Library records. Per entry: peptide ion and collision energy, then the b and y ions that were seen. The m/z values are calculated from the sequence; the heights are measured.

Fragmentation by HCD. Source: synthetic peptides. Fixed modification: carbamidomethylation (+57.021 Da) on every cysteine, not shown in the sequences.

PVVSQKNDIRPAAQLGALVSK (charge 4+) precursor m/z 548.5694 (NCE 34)
147.113 73 y1+
197.128 100 b2+
234.145 90 y2+
296.197 33 b3+
333.213 33 y3+
383.229 8 b4+
434.730 11 b8++
446.297 26 y4+
459.593 13 b13+++
502.279 34 b14+++
511.287 15 b5+
517.334 15 y5+
569.322 15 b10++
574.356 94 y6+
632.694 26 y18+++
639.382 14 b6+
662.409 58 y13++
665.716 48 y19+++
687.440 32 y7+
688.886 51 b13++
698.739 19 y20+++
719.922 25 y14++
752.915 80 b14++
753.425 72 b7+
776.944 35 y15++
837.968 14 b16++
840.991 12 y16++
868.452 12 b8+
873.487 29 b17++
948.537 11 y18++

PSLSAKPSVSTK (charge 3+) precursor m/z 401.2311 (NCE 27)
147.113 14 y1+
185.092 27 b2+
248.160 8 y2+
292.674 3 b6++
298.176 7 b3+
309.676 62 y6++
335.193 14 y3+
373.724 5 y7++
384.716 1 b8++
385.208 11 b4+
409.243 2 y8++
434.261 10 y4+
452.759 33 y9++
456.245 8 b5+
477.766 1 b10++
509.301 33 y10++
521.293 26 y5+
528.290 1 b11++
552.817 81 y11++
584.340 8 b6+
618.346 100 y6+
746.441 8 y7+
817.478 7 y8+
904.510 17 y9+

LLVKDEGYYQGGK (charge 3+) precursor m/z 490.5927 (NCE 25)
147.113 1 y1+
195.111 1 y4++
204.134 1 y2+
227.175 15 b2+
261.156 8 y3+
276.642 4 y5++
326.244 1 b3+
349.708 1 b6++
358.174 2 y6++
378.219 1 b7++
389.214 7 y4+
459.750 1 b8++
541.282 1 b9++
552.278 22 y5+
569.366 1 b5+
572.767 20 y10++
622.301 100 y11++
678.843 39 y12++
698.408 1 b6+
715.341 4 y6+
755.430 9 b7+
772.362 5 y7+
901.405 3 y8+
918.493 6 b8+
1016.432 13 y9+
1081.556 1 b9+
1144.527 1 y10+

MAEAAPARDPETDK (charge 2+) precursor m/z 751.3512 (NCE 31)
147.113 15 y1+
203.085 26 b2+
262.140 16 y2+
332.127 29 b3+
363.187 25 y3+
403.165 25 b4+
474.202 10 b5+
492.230 2 y4+
505.740 1 b10++
514.754 13 y9++
550.273 9 y10++
585.791 14 y11++
589.283 93 y5+
650.312 18 y12++
685.831 13 y13++
704.310 3 y6+
798.393 3 b8+
860.411 2 y7+
913.420 100 b9+
931.448 3 y8+
1010.472 10 b10+
1028.501 81 y9+
1099.538 20 y10+
1139.515 14 b11+
1170.575 14 y11+
1240.563 6 b12+
1299.618 8 y12+
1355.590 13 b13+
1370.655 3 y13+

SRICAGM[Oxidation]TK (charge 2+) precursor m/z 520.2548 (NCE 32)
147.113 100 y1+
244.140 15 b2+
248.160 65 y2+
323.160 16 b6++
357.224 7 b3+
395.196 8 y3+
396.678 10 b7++
452.217 13 y4+
517.255 14 b4+
523.254 18 y5+
588.292 20 b5+
645.314 77 b6+
683.285 14 y6+
792.349 50 b7+
796.369 18 y7+
893.397 20 b8+

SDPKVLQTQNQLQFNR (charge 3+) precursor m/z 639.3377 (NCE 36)
175.119 23 y1+
203.066 36 b2+
289.162 18 y2+
300.119 2 b3+
428.214 2 b4+
436.230 57 y3+
527.282 20 b5+
556.291 1 b10++
564.289 99 y4+
620.320 2 b11++
640.366 15 b6+
677.373 100 y5+
768.425 15 b7+
805.432 39 y6+
857.473 5 y14++
869.473 5 b8+
919.474 78 y7+
997.531 4 b9+
1047.533 10 y8+
1148.581 10 y9+
1276.639 2 y10+
1389.723 2 y11+

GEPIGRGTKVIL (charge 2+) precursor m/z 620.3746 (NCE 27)
132.102 2 y1+
187.071 16 b2+
245.186 21 y2+
284.124 5 b3+
344.254 2 y3+
397.208 3 b4+
448.751 5 b9++
472.349 2 y4+
498.285 68 b10++
527.343 100 y10++
554.827 60 b11++
591.864 2 y11++
610.331 3 b6+
768.400 5 b8+
843.541 8 y8+
896.495 18 b9+
956.625 4 y9+
995.563 29 b10+
1053.678 17 y10+

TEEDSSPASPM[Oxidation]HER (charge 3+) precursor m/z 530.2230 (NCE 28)
175.119 4 y1+
231.098 57 b2+
304.162 2 y2+
343.158 13 y5++
360.140 7 b3+
386.674 5 y6++
422.193 2 y7++
441.220 2 y3+
470.719 49 y8++
475.167 3 b4+
514.235 15 y9++
557.751 18 y10++
588.256 2 y4+
615.264 30 y11++
679.786 100 y12++
685.309 18 y5+
744.307 13 y13++
772.341 12 y6+
843.378 4 y7+
940.431 17 y8+

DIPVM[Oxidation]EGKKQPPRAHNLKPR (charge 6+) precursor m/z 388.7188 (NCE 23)
175.119 18 y1+
229.118 80 b2+
257.179 15 y4++
272.172 100 y2+
314.200 27 y5++
395.904 21 y10+++
400.267 61 y3+
481.288 34 y12+++
513.351 15 y4+
542.994 13 y14+++
586.008 10 y15+++
593.352 24 y10++
657.381 9 y11++

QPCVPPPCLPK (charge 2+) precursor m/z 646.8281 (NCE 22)
147.113 1 y1+
226.119 1 b2+
244.166 6 y2+
357.250 1 y3+
404.723 9 y7++
485.218 4 b4+
534.272 1 y9++
582.799 1 y10++
614.333 3 y5+
711.386 7 y6+
808.439 100 y7+
907.507 1 y8+
1049.491 1 b9+
1067.538 3 y9+

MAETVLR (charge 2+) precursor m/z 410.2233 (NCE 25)
175.119 11 y1+
203.085 34 b2+
288.203 6 y2+
332.127 5 b3+
387.271 8 y3+
488.319 43 y4+
617.362 98 y5+
688.399 100 y6+